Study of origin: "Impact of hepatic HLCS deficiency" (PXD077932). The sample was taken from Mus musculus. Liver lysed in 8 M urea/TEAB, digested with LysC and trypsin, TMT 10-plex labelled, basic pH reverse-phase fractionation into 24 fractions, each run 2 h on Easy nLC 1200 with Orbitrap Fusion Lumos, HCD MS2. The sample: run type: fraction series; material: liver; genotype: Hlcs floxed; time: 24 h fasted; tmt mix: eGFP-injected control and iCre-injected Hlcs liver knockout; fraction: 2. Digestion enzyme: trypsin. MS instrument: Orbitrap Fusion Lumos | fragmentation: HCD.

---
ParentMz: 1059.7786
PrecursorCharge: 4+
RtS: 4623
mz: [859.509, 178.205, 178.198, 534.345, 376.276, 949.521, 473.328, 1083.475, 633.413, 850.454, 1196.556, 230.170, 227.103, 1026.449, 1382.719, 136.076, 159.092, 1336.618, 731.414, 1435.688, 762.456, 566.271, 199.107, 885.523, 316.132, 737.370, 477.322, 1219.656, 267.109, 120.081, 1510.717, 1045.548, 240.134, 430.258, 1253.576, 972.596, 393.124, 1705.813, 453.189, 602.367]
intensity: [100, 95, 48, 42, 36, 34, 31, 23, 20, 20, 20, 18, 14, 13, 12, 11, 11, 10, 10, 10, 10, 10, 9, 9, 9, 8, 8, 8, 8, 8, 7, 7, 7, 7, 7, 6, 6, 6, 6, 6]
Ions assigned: y1 376.276, y2 477.322, y3 534.345, y4 633.413, y5 762.456, y6 859.509, y6++ 430.258, y7 972.596, y9 1219.656, y10 1382.719, b2 267.109, b3 453.189, b4 566.271, b8 1026.449, b9 1083.475, b10 1196.556, b11 1253.576, b14 1510.717, b12-H2O 1336.618, b13-H2O 1435.688, internal-PE-CO 199.107, internal-PE 227.103, internal-EW 316.132, imm(F) 120.081, imm(Y) 136.076, imm(W) 159.092, intact tag 230.170
Possible peptides:
- HEWITTEEGIGTVGISNFAQEALGDVVYC[+57.0215]SLPEVGTK[+229.1629]: 90%
Chemical formula: C185[13C]4H292N45[15N]O62S
Calculated mass: 4235.0935 Da
Mass error: -1.9 ppm
Bond coverage: 17 of 36
Source protein: Glycine cleavage system H protein, mitochondrial (Gcsh, Q91WK5)
Residues: 54-90
Taxon: Mus musculus
Order taken from the database: H1-E2, T5-E8, T12-G14, I15-V27, C29-S30